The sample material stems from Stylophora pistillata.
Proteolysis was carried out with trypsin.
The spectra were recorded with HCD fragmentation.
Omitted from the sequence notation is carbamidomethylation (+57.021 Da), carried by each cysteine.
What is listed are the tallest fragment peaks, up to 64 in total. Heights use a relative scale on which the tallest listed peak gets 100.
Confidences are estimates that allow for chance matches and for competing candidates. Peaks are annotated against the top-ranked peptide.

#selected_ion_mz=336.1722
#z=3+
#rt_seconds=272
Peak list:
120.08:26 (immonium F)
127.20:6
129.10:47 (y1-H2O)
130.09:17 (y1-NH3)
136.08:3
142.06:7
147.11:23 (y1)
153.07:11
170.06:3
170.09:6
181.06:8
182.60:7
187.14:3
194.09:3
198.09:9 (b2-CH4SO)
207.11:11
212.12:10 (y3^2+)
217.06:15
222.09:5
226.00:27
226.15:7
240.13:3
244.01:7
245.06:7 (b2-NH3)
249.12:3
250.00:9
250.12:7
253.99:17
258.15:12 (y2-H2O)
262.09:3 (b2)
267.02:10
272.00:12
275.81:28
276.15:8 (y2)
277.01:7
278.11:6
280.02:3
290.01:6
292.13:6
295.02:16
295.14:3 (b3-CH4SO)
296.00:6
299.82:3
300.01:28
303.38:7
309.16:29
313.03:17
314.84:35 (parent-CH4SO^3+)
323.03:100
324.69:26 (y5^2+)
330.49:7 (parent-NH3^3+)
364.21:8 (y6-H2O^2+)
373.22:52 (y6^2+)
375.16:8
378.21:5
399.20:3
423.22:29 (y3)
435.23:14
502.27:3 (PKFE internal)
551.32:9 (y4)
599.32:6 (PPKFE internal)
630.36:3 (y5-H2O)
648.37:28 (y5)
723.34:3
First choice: M[Oxidation]NPPKFEK - 99%
Molecular formula: C45H71N11O13S; Calculated monoisotopic mass: 1005.4954 Da; Intensity explained: 43%; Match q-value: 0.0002; Neutral mass: 1005.495 Da